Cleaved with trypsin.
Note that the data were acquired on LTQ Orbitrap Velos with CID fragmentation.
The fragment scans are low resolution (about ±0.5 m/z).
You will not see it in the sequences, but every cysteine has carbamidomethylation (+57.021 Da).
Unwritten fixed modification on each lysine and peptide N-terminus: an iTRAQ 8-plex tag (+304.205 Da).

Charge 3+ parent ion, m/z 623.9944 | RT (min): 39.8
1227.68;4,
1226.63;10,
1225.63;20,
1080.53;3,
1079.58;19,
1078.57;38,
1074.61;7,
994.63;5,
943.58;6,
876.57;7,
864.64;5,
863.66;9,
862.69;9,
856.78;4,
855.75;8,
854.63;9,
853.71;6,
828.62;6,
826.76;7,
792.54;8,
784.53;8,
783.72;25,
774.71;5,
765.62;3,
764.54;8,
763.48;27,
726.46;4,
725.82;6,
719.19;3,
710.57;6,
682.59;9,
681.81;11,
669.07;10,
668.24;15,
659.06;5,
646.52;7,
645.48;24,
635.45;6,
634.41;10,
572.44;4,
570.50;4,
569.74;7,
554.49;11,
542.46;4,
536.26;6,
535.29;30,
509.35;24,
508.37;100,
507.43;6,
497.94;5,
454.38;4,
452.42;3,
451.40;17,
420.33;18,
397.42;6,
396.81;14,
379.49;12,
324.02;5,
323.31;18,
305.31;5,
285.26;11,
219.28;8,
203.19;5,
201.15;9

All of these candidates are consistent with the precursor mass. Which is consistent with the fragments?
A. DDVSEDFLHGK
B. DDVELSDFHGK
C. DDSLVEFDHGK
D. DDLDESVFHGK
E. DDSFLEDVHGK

Candidate B. Matched b and y ion counts: 13 for A, 21 for B, 12 for C, 16 for D and 11 for E.

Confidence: high
Identified fragments: {"508.37": "y2", "1078.57": "b7", "535.29": "b2", "763.48": "b4", "645.48": "y3", "509.35": "y2 iso1", "1225.63": "b8", "1079.58": "b7 iso1", "420.33": "b1", "323.31": "y3++", "451.40": "y1", "668.24": "y9++", "396.81": "y4++", "554.49": "y7++", "681.81": "b9++", "1226.63": "b8 iso1", "634.41": "b3", "764.54": "b4 iso1", "792.54": "y4", "646.52": "y3 iso1", "876.57": "b5", "507.43": "a2", "536.26": "b2 iso1", "710.57": "b10++", "635.45": "b3 iso1", "497.94": "y6++", "994.63": "y6", "454.38": "y5++", "452.42": "y1 iso1"}